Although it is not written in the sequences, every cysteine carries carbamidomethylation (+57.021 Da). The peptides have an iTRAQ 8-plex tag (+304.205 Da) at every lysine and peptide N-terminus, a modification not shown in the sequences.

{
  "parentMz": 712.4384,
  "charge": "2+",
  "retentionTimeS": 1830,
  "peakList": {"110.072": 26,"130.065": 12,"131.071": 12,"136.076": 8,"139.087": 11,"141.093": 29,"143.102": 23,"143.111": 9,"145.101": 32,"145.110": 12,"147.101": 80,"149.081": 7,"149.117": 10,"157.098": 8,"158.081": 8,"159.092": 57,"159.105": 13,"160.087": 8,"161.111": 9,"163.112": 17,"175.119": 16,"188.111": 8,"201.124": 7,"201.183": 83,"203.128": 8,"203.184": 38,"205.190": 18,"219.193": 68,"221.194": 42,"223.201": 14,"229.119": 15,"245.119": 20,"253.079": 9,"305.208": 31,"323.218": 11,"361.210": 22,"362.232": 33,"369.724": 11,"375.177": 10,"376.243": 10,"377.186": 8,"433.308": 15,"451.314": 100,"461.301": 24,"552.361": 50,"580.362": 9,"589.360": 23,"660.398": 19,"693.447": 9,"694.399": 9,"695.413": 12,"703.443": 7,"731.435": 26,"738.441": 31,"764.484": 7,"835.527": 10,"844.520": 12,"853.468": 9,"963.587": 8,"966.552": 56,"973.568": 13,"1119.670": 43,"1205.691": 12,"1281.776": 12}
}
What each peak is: 451.314 -> y1 +K, 580.362 -> y2 +E, 693.447 -> y3 +L, 764.484 -> y4 +A, 835.527 -> y5 +A, 963.587 -> y6 +Q, 362.232 -> b1 +G, 461.301 -> b2 +V, 589.360 -> b3 +Q, 660.398 -> b4 +A, 731.435 -> b5 +A, 844.520 -> b6 +L, 973.568 -> b7 +E, 433.308 -> a2, 703.443 -> prec-18^2
Sequence: GVQAALEK
Probability: 99%
Modified residues: only the fixed ones
Calculated monoisotopic mass: 1422.8656 Da
Precursor error: -2.3 ppm
Intensity explained: 23%
Bonds covered: 7 of 7
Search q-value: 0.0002
Protein match: Actin-related protein 2 (C7M84_010623, A0A423T3P0)
Protein positions: 381-388

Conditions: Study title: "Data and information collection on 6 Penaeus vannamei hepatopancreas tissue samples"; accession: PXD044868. This one is from Penaeus vannamei. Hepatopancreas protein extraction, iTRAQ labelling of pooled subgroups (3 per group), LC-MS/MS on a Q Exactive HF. The sample: material: hepatopancreas; treatment: white spot syndrome virus infection; time: 12 h post infection. enzyme=trypsin. The mass spectrometer was Q Exactive HF.